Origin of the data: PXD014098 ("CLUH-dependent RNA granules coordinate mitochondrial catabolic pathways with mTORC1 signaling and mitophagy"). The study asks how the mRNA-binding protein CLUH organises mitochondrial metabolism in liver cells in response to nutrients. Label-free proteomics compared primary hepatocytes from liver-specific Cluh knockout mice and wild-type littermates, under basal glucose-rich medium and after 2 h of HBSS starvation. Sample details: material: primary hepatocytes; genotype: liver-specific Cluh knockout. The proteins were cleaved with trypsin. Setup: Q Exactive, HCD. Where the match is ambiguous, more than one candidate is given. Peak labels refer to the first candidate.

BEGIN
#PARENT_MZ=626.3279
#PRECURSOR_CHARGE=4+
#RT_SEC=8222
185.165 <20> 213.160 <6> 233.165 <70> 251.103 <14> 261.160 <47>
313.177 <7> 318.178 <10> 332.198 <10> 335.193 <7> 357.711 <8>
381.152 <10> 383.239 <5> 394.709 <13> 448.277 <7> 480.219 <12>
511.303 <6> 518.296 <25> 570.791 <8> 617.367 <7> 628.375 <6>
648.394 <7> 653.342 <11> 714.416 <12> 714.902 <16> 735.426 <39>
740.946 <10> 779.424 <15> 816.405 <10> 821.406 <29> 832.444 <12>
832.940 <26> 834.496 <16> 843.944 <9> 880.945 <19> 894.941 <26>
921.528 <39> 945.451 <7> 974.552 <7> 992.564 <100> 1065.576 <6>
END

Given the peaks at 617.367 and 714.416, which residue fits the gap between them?
It works out to 97.049, which fits proline (P) (residue mass 97.053).

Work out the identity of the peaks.
318.178	y3
357.711	y7(2+)
518.296	y5
617.367	y6
653.342	b5
714.416	y7
714.902	y13(2+)
779.424	y14(2+)
816.405	b6
821.406	b13(2+)
843.944	y15(2+)
894.941	b14(2+)
945.451	b7

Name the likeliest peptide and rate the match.
* YGRLYYEESLRPNFPVSIGNK | 99%
Apparently also in the isolation window: FLASVSTVLTSK (2+), giving b2 261.160, b3 332.198, y3 335.193, y4 448.277, y6 648.394, y7 735.426, y8 834.496, y9 921.528, y10 992.564